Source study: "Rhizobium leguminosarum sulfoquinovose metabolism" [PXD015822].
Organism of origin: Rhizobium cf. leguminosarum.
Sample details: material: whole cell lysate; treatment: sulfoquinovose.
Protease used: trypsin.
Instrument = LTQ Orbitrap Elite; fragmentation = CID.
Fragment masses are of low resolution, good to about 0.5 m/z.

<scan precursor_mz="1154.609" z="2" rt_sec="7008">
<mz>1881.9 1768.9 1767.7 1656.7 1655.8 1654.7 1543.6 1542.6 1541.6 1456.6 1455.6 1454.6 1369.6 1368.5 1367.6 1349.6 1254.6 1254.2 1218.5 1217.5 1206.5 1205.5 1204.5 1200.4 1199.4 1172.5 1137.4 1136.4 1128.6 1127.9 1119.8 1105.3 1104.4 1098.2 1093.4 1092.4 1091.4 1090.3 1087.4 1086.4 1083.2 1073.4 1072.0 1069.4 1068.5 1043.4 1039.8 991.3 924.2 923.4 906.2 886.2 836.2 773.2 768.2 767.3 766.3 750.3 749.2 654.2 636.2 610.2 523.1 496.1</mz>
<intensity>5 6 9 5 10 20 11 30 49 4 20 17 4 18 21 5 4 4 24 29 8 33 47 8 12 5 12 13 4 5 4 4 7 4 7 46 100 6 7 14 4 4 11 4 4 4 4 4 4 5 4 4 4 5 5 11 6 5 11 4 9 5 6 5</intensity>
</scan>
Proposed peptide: EGAGIILISSYLPEVYELADR
Match confidence: 90%
Mods: none; Elemental formula: C105H166N24O34; Calculated mass: 2307.1998 Da; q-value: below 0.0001; Observed mass: 2307.203 Da; Order not fixed by the main ion series: E1-I6, P13-V15, Y16-R21
Annotation: 523.1 b6-H2O; 636.2 b7-H2O; 654.2 b7; 749.2 y6-NH3; 750.3 y6-NH3 isotope; 766.3 y6; 767.3 b8; 768.2 b8 isotope; 836.2 b9-H2O; 923.4 b10-H2O; 1073.4 y9-H2O; 1086.4 b11-H2O; 1087.4 b11-H2O isotope; 1091.4 y9; 1092.4 y9 isotope; 1104.4 b11; 1105.3 b11 isotope; 1204.5 y10; 1205.5 y10 isotope; 1217.5 b12; 1218.5 b12 isotope; 1349.6 y11-H2O; 1367.6 y11; 1368.5 y11 isotope; 1454.6 y12; 1455.6 y12 isotope; 1541.6 y13; 1654.7 y14; 1655.8 y14 isotope; 1767.7 y15; 1768.9 y15 isotope